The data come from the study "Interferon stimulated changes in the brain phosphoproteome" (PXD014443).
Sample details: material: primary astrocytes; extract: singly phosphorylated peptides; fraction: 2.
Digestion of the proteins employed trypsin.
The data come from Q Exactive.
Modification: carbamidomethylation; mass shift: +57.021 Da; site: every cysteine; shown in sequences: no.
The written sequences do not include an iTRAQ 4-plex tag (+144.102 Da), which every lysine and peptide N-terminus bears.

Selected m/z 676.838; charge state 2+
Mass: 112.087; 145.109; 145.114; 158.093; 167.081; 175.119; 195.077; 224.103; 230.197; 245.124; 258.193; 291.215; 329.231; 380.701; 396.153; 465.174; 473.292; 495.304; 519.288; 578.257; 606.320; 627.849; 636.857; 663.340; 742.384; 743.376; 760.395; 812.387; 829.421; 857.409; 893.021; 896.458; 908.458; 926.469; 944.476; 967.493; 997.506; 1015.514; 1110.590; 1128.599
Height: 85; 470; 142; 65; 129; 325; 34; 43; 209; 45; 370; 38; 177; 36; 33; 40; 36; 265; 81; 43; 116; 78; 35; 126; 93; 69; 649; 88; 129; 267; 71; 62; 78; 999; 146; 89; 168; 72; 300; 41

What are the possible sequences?
LAPS[+79.9663]PGSGSLSR [99%]

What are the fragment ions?
112.087 (imm(R-NH3)), 145.109 (intact tag), 158.093 (y1-NH3), 175.119 (y1), 230.197 (a1), 245.124 (y2-NH3), 258.193 (b1), 329.231 (b2), 380.701 (y8^2), 495.304 (b4-H3PO4), 519.288 (y5), 606.320 (y6), 627.849 (precursor-H3PO4^2), 663.340 (y7), 742.384 (y8-H2O), 760.395 (y8), 829.421 (y9-H3PO4), 926.469 (y10-H3PO4), 997.506 (y11-H3PO4)

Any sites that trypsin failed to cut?
Zero missed sites.

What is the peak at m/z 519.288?
Ion y5 is the peak at m/z 519.288: the last 5 residues (GSLSR), charge 1+.

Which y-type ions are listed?
y1, y5, y6, y7 and y8.

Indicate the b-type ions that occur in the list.
b1 and b2.